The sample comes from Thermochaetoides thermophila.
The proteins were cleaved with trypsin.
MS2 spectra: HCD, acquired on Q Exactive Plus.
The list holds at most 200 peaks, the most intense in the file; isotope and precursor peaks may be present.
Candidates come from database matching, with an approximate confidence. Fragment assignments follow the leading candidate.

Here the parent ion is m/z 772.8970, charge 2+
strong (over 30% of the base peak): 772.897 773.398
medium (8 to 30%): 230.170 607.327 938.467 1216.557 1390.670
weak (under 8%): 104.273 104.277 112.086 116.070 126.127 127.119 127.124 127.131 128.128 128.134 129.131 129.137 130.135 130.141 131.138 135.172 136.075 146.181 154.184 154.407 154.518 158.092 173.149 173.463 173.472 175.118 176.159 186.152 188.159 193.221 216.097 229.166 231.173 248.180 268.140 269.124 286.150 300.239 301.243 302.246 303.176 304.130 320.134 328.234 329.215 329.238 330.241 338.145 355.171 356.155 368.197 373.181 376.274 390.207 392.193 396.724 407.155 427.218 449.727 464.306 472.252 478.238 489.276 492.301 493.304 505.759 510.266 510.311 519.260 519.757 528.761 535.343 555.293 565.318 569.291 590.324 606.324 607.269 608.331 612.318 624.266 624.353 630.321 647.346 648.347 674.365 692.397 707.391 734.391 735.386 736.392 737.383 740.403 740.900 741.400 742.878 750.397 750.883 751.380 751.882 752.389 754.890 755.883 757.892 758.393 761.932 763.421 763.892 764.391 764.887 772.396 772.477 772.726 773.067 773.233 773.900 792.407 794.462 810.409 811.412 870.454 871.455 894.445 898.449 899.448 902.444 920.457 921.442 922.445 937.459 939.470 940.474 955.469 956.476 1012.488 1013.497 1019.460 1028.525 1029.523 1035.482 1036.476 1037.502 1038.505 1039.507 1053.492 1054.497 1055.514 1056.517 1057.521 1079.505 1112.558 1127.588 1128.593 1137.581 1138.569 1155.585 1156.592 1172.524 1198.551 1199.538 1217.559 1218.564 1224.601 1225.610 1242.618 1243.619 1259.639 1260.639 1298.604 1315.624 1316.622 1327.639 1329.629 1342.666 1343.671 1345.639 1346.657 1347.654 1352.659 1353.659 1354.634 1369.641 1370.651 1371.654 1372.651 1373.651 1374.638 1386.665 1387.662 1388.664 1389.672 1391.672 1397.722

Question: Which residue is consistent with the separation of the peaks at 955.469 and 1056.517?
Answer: The observed gap, 101.048, agrees with the residue mass of threonine (T), 101.048.

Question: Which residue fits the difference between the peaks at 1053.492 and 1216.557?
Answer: The distance between the peaks is 163.065, which fits the residue mass of tyrosine (Y), 163.063.

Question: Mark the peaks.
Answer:
ion	m/z
parent(2+)	772.897
parent(2+) isotope	773.398
y8	938.467
b3	607.327
y10	1216.557
intact tag	230.170
reporter	127.131
b1	329.238
reporter	126.127
y10 isotope	1217.559
a1	301.243
y8 isotope	939.470
y1	175.118
reporter	127.124
b4	735.386
b7	1056.517
parent-18(2+)	763.892
parent-18(2+) isotope	764.391
y9	1053.492
reporter	128.134
reporter	131.138
reporter	130.141
reporter	129.137
reporter	128.128
b2	492.301
b8	1155.585
y6	647.346
b5	898.449
b3 isotope	608.331
y7	810.409
reporter	129.131
y3-17	373.181
b6	955.469
parent(2+) 2nd isotope	773.900
b7 isotope	1057.521
b7-18	1038.505
y8-17	921.442
Imm-Y	136.075
y9 isotope	1054.497
b9	1242.618
internal SQ	216.097
parent-18(2+) 2nd isotope	764.887
y3	390.207
y8-18	920.457
b4 isotope	736.392
b8 isotope	1156.592
y2-17	286.150
b8-18	1137.581
b6 isotope	956.476
b5 isotope	899.448
a7	1028.525
a5	870.454
b7-18 isotope	1039.507
y2	303.176
y8-17 isotope	922.445
a8	1127.588
b9 isotope	1243.619
y7 isotope	811.412
y1-17	158.092
b1 isotope	330.241
y4	489.276
a4	707.391
b8-17	1138.569
a2	464.306
b2 isotope	493.304
y9-17	1036.476
y10-17	1199.538
intact tag isotope	231.173
b10-18	1352.659
b10-18 isotope	1353.659
internal YDQ	407.155
Imm-R-17	112.086
y5	590.324
b9-18 isotope	1225.610
a5 isotope	871.455
y6 isotope	648.347
reporter	130.135
y4-17	472.252
y9-18	1035.482
b9-18	1224.601
y8 2nd isotope	940.474
a7 isotope	1029.523
a1 isotope	302.246
y10 2nd isotope	1218.564
y10-18	1198.551
reporter	127.119
b6-18	937.459
y6-17	630.321
a8 isotope	1128.593

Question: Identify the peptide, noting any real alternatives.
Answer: [TMT6plex]-VYDQYGTVSQR, 99%